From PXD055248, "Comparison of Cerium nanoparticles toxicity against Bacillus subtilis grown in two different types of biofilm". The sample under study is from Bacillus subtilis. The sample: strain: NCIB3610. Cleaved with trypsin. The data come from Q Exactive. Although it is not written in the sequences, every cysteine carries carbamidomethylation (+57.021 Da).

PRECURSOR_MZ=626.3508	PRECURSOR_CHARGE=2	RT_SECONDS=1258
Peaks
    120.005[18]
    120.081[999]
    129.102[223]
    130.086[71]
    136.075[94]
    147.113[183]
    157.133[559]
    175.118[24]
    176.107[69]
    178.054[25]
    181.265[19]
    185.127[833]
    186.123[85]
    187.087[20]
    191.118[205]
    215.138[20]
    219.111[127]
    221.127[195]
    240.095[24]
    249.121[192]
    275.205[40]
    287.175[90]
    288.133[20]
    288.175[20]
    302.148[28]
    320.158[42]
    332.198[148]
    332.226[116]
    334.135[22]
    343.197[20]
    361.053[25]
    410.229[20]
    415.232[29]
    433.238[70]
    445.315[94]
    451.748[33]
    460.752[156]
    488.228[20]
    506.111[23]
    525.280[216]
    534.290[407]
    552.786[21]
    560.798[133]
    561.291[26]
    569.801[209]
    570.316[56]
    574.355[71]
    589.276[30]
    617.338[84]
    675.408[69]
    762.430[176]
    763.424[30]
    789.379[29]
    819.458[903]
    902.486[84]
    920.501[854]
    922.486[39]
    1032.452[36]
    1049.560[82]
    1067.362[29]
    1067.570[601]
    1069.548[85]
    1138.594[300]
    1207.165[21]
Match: IAFTGSTEIGKK (prob. 0.99)
PTMs: none
Calculated monoisotopic mass: 1250.6871 Da
Backbone bonds with an ion: 11 of 11
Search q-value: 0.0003
Measured neutral mass: 1250.687 Da
Interpreted peaks: imm. F (120.08) | y1-18 (129.10) | y1-17 (130.09) | y1 (147.11) | a2 (157.13) | b2 (185.13) | int GK (186.12) | int AF-28 (191.12) | int AF (219.11) | int FT-28 (221.13) | int FT (249.12) | y2 (275.21) | int AFT-18 (302.15) | int AFT (320.16) | b3 (332.20) | y3 (332.23) | y8^2 (410.23) | b4-18 (415.23) | b4 (433.24) | y4 (445.32) | y9-18^2 (451.75) | y9^2 (460.75) | y10-18^2 (525.28) | y10^2 (534.29) | y11-18^2 (560.80) | y11-17^2 (561.29) | y11^2 (569.80) | y5 (574.36) | parent-18^2 (617.34) | y6 (675.41) | y7 (762.43) | b8-18 (789.38) | y8 (819.46) | y9-18 (902.49) | y9 (920.50) | y10-18 (1049.56) | y10 (1067.57) | y11 (1138.59)